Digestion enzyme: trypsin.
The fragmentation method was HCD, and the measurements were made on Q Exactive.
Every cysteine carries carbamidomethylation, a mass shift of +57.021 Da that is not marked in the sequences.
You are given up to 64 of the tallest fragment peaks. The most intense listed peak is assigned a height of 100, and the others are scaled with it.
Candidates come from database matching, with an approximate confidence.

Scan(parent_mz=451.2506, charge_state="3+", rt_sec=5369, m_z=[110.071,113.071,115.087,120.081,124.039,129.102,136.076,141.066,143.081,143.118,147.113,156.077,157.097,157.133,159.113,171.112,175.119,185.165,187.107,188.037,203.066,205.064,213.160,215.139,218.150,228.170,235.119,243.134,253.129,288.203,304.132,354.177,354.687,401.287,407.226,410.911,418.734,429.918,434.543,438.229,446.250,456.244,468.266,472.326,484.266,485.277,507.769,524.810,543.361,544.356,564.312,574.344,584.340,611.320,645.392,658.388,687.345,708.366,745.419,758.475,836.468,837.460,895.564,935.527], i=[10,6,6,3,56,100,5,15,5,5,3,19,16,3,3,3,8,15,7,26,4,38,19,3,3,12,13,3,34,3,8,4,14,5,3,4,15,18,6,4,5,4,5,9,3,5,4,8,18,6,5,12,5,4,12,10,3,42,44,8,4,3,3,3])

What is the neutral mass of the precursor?
1350.730 Da; that is (m/z − 1.00728) times 3.

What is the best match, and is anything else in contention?
GM[Oxidation]VLVKPGSITPH (99%)

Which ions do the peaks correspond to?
{"immonium H": 110.071, "b2-CH4SO": 141.066, "y1": 156.077, "b2": 205.064, "y2-H2O": 235.119, "y2": 253.129, "b3": 304.132, "y3": 354.177, "y7++": 354.687, "y8++": 418.734, "precursor-CH4SO+++": 429.918, "int PGSIT": 456.244, "y9++": 468.266, "y10++": 524.810, "y11++": 574.344, "y7": 708.366, "y8": 836.468, "y9": 935.527}

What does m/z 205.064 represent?
m/z 205.064, ion b2, the first 2 residues (GM), charge 1+.

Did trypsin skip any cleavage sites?
Missed cleavages: none.

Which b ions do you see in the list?
b2 and b3.